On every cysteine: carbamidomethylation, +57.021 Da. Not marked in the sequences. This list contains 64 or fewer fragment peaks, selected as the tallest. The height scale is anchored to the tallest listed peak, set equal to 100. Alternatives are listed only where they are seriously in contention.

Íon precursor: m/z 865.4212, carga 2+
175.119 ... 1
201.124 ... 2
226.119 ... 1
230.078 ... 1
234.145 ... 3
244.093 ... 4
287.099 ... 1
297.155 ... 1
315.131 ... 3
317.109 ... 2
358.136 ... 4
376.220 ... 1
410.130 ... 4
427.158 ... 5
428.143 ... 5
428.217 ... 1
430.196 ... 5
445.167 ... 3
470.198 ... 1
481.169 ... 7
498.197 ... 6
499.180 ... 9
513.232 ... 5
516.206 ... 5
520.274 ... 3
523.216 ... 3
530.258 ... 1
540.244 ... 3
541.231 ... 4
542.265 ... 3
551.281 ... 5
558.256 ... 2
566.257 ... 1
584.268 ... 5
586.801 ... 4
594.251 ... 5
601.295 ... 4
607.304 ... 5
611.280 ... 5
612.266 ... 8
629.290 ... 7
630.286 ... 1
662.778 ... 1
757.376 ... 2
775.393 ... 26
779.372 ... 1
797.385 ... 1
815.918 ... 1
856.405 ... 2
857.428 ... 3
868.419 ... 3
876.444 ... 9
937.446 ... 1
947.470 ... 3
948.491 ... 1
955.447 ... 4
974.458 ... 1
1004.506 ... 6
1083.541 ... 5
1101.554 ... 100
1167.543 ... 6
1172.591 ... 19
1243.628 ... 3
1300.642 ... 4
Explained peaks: 201.12 b2, 226.12 APG internal, 230.08 ND internal, 234.15 y2, 244.09 DGA internal, 287.10 NDG internal, 297.16 b3-18, 315.13 DGAA internal, 317.11 SND internal, 358.14 NDGA internal, 376.22 y4, 430.20 b4, 520.27 y6, 530.26 a6, 540.24 b6-18, 541.23 b6-17, 551.28 y13^2, 558.26 b6, 586.80 y14^2, 601.30 a7, 607.30 y7, 611.28 b7-18, 612.27 b7-17, 629.29 b7, 757.38 y9-18, 775.39 y9, 876.44 y10, 937.45 b11-18, 947.47 y11, 955.45 b11, 1004.51 y12, 1083.54 y13-18, 1101.55 y13, 1172.59 y14, 1243.63 y15, 1300.64 y16
Top candidate: LSNDGAAPGATPASGSAASK [confident]
Mods: none
Elemental formula: C70H116N22O29
Theoretical neutral mass: 1728.8279 Da
Mass error: -0.0 ppm
Share of listed intensity explained: 74%
Cleavages seen: 13 of 19
Species: Homo sapiens
Neutral mass: 1728.828 Da
Residues the ladder does not order: L1-S2, N3-D4, P12-A13, G15-S16, S19-K20

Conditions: The sample originates from Homo sapiens. Sample details: run type: fraction series; strain: Hep3B; material: cells; health: hepatocellular carcinoma; method: Q Exactive, data-dependent LC-MS/MS; fraction: fraction 19. Fragmentation method: HCD.